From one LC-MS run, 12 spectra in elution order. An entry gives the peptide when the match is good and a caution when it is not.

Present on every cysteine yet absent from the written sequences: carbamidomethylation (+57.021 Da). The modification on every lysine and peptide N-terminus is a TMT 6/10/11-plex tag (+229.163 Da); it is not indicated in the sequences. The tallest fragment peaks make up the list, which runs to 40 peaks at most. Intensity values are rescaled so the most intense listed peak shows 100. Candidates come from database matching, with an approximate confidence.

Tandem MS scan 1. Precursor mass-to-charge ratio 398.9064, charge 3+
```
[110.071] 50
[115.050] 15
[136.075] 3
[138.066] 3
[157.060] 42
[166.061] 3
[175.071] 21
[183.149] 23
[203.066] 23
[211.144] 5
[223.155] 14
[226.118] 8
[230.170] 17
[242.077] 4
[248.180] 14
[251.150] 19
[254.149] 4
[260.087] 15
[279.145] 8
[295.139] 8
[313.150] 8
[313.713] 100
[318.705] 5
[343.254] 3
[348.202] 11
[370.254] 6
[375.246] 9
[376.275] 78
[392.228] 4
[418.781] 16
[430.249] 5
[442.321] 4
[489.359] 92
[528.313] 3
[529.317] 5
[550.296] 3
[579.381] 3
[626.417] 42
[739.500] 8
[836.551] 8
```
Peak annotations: none made
Peptide: unassigned

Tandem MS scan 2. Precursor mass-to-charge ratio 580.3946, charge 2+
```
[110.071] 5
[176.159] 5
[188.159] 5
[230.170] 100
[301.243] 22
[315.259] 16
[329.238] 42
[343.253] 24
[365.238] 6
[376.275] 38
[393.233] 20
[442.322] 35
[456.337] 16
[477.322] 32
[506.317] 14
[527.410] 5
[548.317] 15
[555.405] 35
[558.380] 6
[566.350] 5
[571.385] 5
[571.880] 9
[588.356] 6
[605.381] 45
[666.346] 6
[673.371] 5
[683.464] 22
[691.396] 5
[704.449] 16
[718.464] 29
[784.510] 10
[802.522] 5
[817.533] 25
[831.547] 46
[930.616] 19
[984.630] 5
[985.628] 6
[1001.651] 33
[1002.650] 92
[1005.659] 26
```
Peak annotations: y1 +K at 376.275, y2 +T at 477.322, y4 +GA at 605.381, y5 +V at 704.449, y6 +I at 817.533, b1 +I at 343.253, b2 +I at 456.337, b3 +V at 555.405, b5 +GA at 683.464, b6 +T at 784.510, y4-NH3 at 588.356, a1 at 315.259, a3 at 527.410, p-H2O^2 at 571.385, p-NH3^2 at 571.880, intact tag at 230.170
Peptide: IIVGATK
Confidence in the match: 0.70

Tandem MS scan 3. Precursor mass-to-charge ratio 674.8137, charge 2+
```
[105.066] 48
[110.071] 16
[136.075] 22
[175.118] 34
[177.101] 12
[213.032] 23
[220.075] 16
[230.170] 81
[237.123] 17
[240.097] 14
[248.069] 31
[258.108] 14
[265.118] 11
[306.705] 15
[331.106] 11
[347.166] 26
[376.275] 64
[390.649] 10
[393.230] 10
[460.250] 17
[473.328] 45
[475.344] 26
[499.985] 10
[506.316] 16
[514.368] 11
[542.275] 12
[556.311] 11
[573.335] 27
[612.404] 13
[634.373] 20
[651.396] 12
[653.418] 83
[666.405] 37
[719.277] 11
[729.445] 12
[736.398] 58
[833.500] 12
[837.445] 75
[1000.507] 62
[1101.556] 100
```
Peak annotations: none made
Peptide: unassigned

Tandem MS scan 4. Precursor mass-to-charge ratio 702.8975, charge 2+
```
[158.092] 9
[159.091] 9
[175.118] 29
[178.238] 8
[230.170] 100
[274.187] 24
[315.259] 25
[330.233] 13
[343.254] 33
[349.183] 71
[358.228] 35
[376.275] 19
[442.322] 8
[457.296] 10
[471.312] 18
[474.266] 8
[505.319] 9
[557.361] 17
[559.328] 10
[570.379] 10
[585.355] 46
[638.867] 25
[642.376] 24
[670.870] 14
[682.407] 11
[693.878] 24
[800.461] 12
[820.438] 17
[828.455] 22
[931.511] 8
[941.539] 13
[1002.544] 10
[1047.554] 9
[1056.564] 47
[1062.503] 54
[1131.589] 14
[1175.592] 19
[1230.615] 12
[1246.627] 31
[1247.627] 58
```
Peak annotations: none made
Peptide: none found
A peptide near this m/z would explain some peaks: INQGWLDSSR [z=2] - y1 at 175.118, y3 at 349.183, b2 at 457.296, b3 at 585.355, b4 at 642.376, b5 at 828.455, b6 at 941.539, b7 at 1056.564, y9 at 1062.503

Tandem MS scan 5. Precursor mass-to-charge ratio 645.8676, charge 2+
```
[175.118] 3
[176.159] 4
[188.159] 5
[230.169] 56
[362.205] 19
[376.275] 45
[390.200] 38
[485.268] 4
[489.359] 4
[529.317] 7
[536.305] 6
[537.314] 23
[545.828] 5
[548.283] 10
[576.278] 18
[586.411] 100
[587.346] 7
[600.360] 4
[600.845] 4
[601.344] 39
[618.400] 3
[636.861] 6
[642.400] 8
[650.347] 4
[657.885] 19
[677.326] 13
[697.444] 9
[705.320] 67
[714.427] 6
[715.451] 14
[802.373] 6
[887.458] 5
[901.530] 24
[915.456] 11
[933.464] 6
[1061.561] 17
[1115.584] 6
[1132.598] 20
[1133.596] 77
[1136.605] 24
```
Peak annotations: none made
Peptide: none found

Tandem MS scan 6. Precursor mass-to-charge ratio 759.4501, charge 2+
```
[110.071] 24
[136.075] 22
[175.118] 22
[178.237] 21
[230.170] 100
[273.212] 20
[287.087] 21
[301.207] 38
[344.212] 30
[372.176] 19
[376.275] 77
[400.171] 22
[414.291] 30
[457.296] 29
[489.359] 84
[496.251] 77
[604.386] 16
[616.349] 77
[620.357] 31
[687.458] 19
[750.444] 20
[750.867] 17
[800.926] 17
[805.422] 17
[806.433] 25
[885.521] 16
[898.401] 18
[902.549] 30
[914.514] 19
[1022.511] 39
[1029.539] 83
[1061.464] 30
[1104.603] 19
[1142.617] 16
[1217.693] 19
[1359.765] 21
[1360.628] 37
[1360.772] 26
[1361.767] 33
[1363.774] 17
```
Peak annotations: none made
Peptide: no peptide assigned
A peptide near this m/z would explain some peaks: NLYWTDASYR [z=2] - y1 at 175.118, b2 at 457.296, y4 at 496.251, b3 at 620.357, y7 at 898.401, b6 at 1022.511, y8 at 1061.464

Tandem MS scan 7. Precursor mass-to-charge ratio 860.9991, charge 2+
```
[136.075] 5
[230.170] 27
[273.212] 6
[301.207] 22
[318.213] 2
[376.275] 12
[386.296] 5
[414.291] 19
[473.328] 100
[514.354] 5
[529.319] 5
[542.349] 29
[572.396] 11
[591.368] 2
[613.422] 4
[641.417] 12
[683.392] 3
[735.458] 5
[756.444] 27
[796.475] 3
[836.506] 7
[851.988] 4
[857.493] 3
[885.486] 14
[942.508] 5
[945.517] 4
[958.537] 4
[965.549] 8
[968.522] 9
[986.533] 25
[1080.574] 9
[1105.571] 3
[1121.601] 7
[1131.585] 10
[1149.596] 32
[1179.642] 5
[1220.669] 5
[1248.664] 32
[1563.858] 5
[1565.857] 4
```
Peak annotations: none made
Peptide: unidentified

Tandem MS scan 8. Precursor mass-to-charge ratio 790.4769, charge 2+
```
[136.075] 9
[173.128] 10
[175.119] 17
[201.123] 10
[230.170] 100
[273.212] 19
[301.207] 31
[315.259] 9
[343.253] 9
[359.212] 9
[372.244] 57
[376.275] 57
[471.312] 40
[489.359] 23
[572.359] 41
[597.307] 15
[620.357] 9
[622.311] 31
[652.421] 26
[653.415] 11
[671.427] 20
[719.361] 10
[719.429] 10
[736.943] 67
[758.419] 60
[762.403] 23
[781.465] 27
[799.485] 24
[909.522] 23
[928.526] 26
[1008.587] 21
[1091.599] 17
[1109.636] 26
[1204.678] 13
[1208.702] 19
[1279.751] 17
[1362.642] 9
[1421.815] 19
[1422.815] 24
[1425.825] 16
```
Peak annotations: y1 +K at 376.275, y2 +I at 489.359, y3 +Y at 652.421, y4 +E at 781.465, y6 +AR at 1008.587, b2 +WR at 572.359, b4 +AR at 799.485, b5 +E at 928.526, b6 +Y at 1091.599, b7 +I at 1204.678, immonium Y at 136.075, intact tag at 230.170
Peptide: WRAREYIK
Confidence in the match: 0.65
Other candidates: ITQVSM[+15.9949]VSLK, 0.05
More than one sequence is compatible with the scan.

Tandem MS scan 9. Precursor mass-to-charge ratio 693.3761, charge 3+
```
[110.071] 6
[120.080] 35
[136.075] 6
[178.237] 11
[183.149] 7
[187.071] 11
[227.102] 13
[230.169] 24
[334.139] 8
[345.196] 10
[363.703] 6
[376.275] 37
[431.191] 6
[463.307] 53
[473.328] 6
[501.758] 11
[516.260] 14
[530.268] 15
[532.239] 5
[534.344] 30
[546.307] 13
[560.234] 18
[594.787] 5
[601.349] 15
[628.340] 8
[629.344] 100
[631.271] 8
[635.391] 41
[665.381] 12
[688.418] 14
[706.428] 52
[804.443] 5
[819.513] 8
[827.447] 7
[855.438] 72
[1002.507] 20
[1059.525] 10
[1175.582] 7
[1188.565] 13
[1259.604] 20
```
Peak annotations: none made
Peptide: not identified

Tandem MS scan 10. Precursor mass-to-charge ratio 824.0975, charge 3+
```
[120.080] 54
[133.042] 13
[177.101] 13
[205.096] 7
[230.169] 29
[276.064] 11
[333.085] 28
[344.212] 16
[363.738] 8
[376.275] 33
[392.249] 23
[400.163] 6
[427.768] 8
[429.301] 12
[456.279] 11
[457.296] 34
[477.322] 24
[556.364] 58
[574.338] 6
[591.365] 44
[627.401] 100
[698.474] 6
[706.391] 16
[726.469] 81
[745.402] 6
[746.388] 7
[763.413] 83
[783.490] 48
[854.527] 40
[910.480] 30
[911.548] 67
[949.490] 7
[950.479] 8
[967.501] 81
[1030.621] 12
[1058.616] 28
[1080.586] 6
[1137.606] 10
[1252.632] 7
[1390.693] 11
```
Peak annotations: none made
Peptide: none found

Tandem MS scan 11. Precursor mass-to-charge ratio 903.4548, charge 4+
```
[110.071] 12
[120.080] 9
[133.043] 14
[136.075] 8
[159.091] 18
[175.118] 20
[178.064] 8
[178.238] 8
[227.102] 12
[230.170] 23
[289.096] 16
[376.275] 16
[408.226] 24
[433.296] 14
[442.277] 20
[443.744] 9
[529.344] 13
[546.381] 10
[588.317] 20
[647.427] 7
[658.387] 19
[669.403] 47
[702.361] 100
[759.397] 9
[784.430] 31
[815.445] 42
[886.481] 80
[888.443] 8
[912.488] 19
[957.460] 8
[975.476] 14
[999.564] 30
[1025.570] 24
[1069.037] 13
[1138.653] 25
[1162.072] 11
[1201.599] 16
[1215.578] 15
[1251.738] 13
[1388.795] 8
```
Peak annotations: none made
Peptide: unassigned

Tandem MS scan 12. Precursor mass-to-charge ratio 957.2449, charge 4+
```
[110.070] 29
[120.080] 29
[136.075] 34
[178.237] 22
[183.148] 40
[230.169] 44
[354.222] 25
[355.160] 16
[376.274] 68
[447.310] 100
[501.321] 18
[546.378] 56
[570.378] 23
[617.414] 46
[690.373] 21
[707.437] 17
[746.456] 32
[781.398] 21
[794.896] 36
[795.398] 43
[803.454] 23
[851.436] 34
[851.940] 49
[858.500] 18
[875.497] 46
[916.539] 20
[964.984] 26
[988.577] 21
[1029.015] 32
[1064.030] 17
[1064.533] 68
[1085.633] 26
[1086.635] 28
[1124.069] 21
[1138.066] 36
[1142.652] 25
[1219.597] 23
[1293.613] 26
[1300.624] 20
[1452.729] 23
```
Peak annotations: none made
Peptide: not identified

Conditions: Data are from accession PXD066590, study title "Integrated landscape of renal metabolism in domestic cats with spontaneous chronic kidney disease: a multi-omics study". Species: Felis catus. The sample: material: kidney cortex. The protease here was trypsin. Tandem mass spectra were obtained on Orbitrap Fusion Lumos.